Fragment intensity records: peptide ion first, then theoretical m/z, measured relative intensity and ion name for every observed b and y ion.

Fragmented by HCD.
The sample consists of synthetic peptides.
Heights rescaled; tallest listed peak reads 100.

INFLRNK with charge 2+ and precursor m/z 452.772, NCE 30
Peak: 147.113 / 25 <y1>; Peak: 228.134 / 43 <b2>; Peak: 261.156 / 39 <y2>; Peak: 339.208 / 13 <y5(2+)>; Peak: 375.203 / 5 <b3>; Peak: 396.230 / 51 <y6(2+)>; Peak: 417.257 / 17 <y3>; Peak: 530.341 / 35 <y4>;
Peak: 644.388 / 10 <b5>; Peak: 677.409 / 94 <y5>; Peak: 758.431 / 8 <b6>; Peak: 791.452 / 100 <y6>

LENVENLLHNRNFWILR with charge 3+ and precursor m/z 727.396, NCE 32
Peak: 175.119 / 14 <y1>; Peak: 243.134 / 40 <b2>; Peak: 288.203 / 2 <y2>; Peak: 357.177 / 27 <b3>; Peak: 401.287 / 2 <y3>; Peak: 456.245 / 4 <b4>; Peak: 502.793 / 2 <y7(2+)>; Peak: 559.815 / 11 <y8(2+)>;
Peak: 587.366 / 2 <y4>; Peak: 628.344 / 21 <y9(2+)>; Peak: 684.886 / 20 <y10(2+)>; Peak: 734.435 / 2 <y5>; Peak: 741.428 / 13 <y11(2+)>; Peak: 798.450 / 42 <y12(2+)>; Peak: 812.415 / 1 <b7>; Peak: 848.478 / 3 <y6>;
Peak: 862.971 / 92 <y13(2+)>; Peak: 912.505 / 34 <y14(2+)>; Peak: 969.526 / 100 <y15(2+)>; Peak: 1034.048 / 31 <y16(2+)>

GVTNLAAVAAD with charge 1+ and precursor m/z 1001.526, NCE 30
Peak: 258.145 / 12 <b3>; Peak: 372.188 / 14 <b4>; Peak: 485.272 / 50 <b5>; Peak: 556.309 / 60 <b6>; Peak: 627.346 / 100 <b7>; Peak: 726.414 / 66 <b8>; Peak: 797.452 / 34 <b9>; Peak: 868.489 / 15 <b10>

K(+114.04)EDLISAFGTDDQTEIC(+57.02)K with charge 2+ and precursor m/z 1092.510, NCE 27
Peak: 307.143 / 19 <y2>; Peak: 372.188 / 10 <b2>; Peak: 420.228 / 13 <y3>; Peak: 487.215 / 13 <b3>; Peak: 549.270 / 11 <y4>; Peak: 600.299 / 32 <b4>; Peak: 650.318 / 14 <y5>; Peak: 657.288 / 9 <y11(2+)>;
Peak: 713.383 / 70 <b5>; Peak: 778.376 / 9 <y6>; Peak: 800.415 / 15 <b6>; Peak: 871.452 / 30 <b7>; Peak: 893.403 / 12 <y7>; Peak: 1008.430 / 10 <y8>; Peak: 1018.520 / 29 <b8>; Peak: 1109.478 / 11 <y9>;
Peak: 1166.499 / 58 <y10>; Peak: 1176.589 / 6 <b10>; Peak: 1313.568 / 50 <y11>; Peak: 1384.605 / 33 <y12>; Peak: 1471.637 / 100 <y13>; Peak: 1584.721 / 23 <y14>; Peak: 1764.792 / 6 <b15>; Peak: 1812.832 / 6 <y16>

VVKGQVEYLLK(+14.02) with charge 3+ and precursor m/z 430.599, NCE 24
Peak: 161.128 / 8 <y1>; Peak: 199.144 / 10 <b2>; Peak: 256.663 / 3 <b5(2+)>; Peak: 274.213 / 13 <y2>; Peak: 275.684 / 5 <y4(2+)>; Peak: 306.197 / 4 <b6(2+)>; Peak: 370.719 / 5 <b7(2+)>; Peak: 387.297 / 17 <y3>;
Peak: 389.739 / 2 <y6(2+)>; Peak: 512.319 / 20 <b5>; Peak: 546.327 / 87 <y9(2+)>; Peak: 550.360 / 63 <y4>; Peak: 595.861 / 100 <y10(2+)>; Peak: 611.388 / 16 <b6>; Peak: 679.403 / 33 <y5>; Peak: 740.430 / 6 <b7>;
Peak: 778.471 / 6 <y6>; Peak: 903.493 / 3 <b8>; Peak: 963.551 / 19 <y8>

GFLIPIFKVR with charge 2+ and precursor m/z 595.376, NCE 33
Peak: 175.119 / 2 <y1>; Peak: 205.097 / 22 <b2>; Peak: 318.181 / 50 <b3>; Peak: 380.247 / 23 <y6(2+)>; Peak: 431.265 / 2 <b4>; Peak: 436.789 / 3 <y7(2+)>; Peak: 549.351 / 5 <y4>; Peak: 662.435 / 2 <y5>;
Peak: 759.488 / 100 <y6>; Peak: 872.572 / 7 <y7>; Peak: 985.656 / 4 <y8>

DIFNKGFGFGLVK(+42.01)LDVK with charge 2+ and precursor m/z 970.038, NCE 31
Peak: 147.113 / 21 <y1>; Peak: 229.118 / 44 <b2>; Peak: 246.181 / 57 <y2>; Peak: 361.208 / 22 <y3>; Peak: 376.187 / 19 <b3>; Peak: 474.292 / 18 <y4>; Peak: 644.398 / 43 <y5>; Peak: 675.346 / 18 <b6>;
Peak: 725.427 / 21 <y13(2+)>; Peak: 743.466 / 17 <y6>; Peak: 782.448 / 19 <y14(2+)>; Peak: 855.983 / 24 <y15(2+)>; Peak: 913.572 / 28 <y8>; Peak: 1026.504 / 6 <b9>; Peak: 1060.640 / 18 <y9>; Peak: 1117.662 / 63 <y10>;
Peak: 1264.730 / 29 <y11>; Peak: 1295.678 / 20 <b12>; Peak: 1321.751 / 100 <y12>; Peak: 1449.846 / 19 <y13>; Peak: 1563.889 / 5 <y14>

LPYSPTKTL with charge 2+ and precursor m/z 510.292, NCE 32
Peak: 132.102 / 15 <y1>; Peak: 211.144 / 35 <b2>; Peak: 233.150 / 29 <y2>; Peak: 280.176 / 6 <y5(2+)>; Peak: 361.245 / 20 <y3>; Peak: 374.207 / 13 <b3>; Peak: 405.224 / 5 <y7(2+)>; Peak: 444.745 / 28 <b8(2+)>;
Peak: 453.750 / 100 <y8(2+)>; Peak: 461.239 / 10 <b4>; Peak: 462.292 / 5 <y4>; Peak: 559.345 / 73 <y5>; Peak: 646.377 / 79 <y6>; Peak: 659.340 / 6 <b6>; Peak: 787.435 / 14 <b7>; Peak: 809.440 / 48 <y7>;
Peak: 888.483 / 12 <b8>; Peak: 906.493 / 30 <y8>

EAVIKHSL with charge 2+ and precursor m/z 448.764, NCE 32
Peak: 110.071 / 31 <Imm-H>; Peak: 132.102 / 21 <y1>; Peak: 201.087 / 62 <b2>; Peak: 219.134 / 41 <y2>; Peak: 299.190 / 19 <y5(2+)>; Peak: 300.155 / 16 <b3>; Peak: 339.700 / 5 <b6(2+)>; Peak: 348.724 / 22 <y6(2+)>;
Peak: 356.193 / 100 <y3>; Peak: 383.216 / 30 <b7(2+)>; Peak: 384.242 / 15 <y7(2+)>; Peak: 413.239 / 3 <b4>; Peak: 484.288 / 78 <y4>; Peak: 597.372 / 63 <y5>; Peak: 696.440 / 31 <y6>; Peak: 765.425 / 12 <b7>;
Peak: 767.477 / 5 <y7>

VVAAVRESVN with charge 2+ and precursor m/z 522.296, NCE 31
Peak: 133.061 / 18 <y1>; Peak: 199.144 / 35 <b2>; Peak: 232.129 / 2 <y2>; Peak: 270.181 / 9 <b3>; Peak: 341.218 / 3 <b4>; Peak: 604.305 / 6 <y5>; Peak: 703.373 / 11 <y6>; Peak: 774.410 / 19 <y7>;
Peak: 812.462 / 7 <b8>; Peak: 845.448 / 100 <y8>; Peak: 911.531 / 9 <b9>; Peak: 944.516 / 7 <y9>

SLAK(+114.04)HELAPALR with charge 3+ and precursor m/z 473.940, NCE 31
Peak: 175.119 / 11 <y1>; Peak: 201.123 / 33 <b2>; Peak: 228.650 / 33 <y4(2+)>; Peak: 264.169 / 3 <y5(2+)>; Peak: 272.160 / 2 <b3>; Peak: 288.203 / 4 <y2>; Peak: 326.182 / 1 <b5(2+)>; Peak: 359.240 / 10 <y3>;
Peak: 390.704 / 2 <b6(2+)>; Peak: 447.246 / 3 <b7(2+)>; Peak: 453.761 / 40 <y8(2+)>; Peak: 456.293 / 100 <y4>; Peak: 482.764 / 3 <b8(2+)>; Peak: 527.330 / 41 <y5>; Peak: 574.830 / 24 <y9(2+)>; Peak: 610.349 / 82 <y10(2+)>;
Peak: 623.351 / 2 <b11(2+)>; Peak: 640.414 / 28 <y6>; Peak: 651.357 / 3 <b5>; Peak: 666.891 / 9 <y11(2+)>; Peak: 769.457 / 25 <y7>; Peak: 780.400 / 4 <b6>; Peak: 893.484 / 2 <b7>; Peak: 906.516 / 25 <y8>;
Peak: 964.521 / 4 <b8>